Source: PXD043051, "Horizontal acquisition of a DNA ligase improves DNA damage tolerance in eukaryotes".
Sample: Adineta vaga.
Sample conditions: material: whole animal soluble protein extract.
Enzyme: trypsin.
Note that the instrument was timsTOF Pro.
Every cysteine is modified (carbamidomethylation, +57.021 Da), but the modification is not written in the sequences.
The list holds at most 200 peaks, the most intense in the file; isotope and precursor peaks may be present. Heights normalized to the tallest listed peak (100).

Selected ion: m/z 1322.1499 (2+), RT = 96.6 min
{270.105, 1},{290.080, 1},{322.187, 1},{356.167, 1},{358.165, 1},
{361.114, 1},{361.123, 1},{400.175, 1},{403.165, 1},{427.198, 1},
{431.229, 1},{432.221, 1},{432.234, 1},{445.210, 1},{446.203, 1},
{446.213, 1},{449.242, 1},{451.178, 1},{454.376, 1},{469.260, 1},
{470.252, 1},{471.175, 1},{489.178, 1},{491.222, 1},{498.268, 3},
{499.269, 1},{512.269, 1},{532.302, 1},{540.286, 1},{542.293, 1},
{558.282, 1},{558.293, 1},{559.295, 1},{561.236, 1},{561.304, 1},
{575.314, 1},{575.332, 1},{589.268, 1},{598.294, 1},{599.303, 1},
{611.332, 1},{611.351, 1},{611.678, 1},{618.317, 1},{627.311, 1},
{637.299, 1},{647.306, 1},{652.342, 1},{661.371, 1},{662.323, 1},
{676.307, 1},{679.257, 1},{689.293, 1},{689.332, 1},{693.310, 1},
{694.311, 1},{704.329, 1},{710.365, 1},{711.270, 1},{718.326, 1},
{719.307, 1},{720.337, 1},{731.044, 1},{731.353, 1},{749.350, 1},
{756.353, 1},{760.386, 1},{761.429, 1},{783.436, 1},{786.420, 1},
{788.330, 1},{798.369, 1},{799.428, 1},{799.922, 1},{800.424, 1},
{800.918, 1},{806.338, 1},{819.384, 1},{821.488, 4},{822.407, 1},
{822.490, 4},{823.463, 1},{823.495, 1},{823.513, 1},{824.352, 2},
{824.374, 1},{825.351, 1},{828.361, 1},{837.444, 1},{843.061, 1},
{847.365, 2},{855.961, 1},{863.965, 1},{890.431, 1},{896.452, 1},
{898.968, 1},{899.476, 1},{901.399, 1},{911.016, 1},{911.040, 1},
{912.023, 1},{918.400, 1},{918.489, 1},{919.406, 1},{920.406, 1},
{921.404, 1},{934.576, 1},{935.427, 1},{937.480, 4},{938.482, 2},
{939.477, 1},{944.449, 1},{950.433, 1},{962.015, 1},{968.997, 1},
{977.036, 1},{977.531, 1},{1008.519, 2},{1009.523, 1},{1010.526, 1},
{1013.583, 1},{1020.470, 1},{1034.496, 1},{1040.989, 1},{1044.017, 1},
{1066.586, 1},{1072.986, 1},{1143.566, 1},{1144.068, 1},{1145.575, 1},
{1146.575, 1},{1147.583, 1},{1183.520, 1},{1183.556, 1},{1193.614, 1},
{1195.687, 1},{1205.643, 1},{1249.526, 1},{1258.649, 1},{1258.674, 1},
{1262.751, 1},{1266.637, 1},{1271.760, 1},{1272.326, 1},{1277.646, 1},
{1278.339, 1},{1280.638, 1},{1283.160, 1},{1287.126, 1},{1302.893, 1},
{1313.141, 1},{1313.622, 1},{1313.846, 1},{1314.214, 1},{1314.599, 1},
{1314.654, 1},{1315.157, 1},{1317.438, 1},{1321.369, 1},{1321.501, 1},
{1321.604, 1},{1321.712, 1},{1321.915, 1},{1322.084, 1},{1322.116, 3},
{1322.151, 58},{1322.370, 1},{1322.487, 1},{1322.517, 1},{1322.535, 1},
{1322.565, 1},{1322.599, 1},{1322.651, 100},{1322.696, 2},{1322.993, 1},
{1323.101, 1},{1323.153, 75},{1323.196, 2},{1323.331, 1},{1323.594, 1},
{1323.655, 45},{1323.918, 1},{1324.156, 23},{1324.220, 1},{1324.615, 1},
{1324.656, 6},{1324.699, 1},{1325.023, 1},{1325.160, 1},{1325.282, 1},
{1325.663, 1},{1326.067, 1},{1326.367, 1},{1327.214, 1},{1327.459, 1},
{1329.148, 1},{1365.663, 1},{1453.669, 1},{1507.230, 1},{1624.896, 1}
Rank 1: [Gln->pyro-Glu]-QFISLCDAQPELLHAPELEFFR, probability 0.90
PTMs: cyclisation to pyroglutamate on the N-terminus
Formula: C122H179N29O35S
Theoretical neutral mass: 2642.2839 Da
Explained intensity: 19%
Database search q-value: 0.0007
Order not fixed by the main ion series: F2-D7, P10-L12, P16-L18, F21-R22
Interpreted peaks: 322.19 [y2+]; 469.26 [y3+]; 598.29 [y4+]; 661.37 [int PELLHA]; 799.43 [y13++]; 822.41 [y6-H2O+]; 847.37 [b7+]; 898.97 [y15++]; 899.48 [y15++ isotope]; 918.40 [b8+]; 919.41 [b8+ isotope]; 920.41 [b8+ 2nd isotope]; 921.40 [b8+ 3rd isotope]; 937.48 [y7+]; 938.48 [y7+ isotope]; 1008.52 [y8+]; 1009.52 [y8+ isotope]; 1010.53 [y8+ 2nd isotope]; 1145.58 [y9+]; 1146.58 [y9+ isotope]; 1258.67 [y10+]; 1266.64 [y21++]; 1313.14 [precursor-H2O++]; 1313.62 [precursor-NH3++]; 1322.15 [precursor++]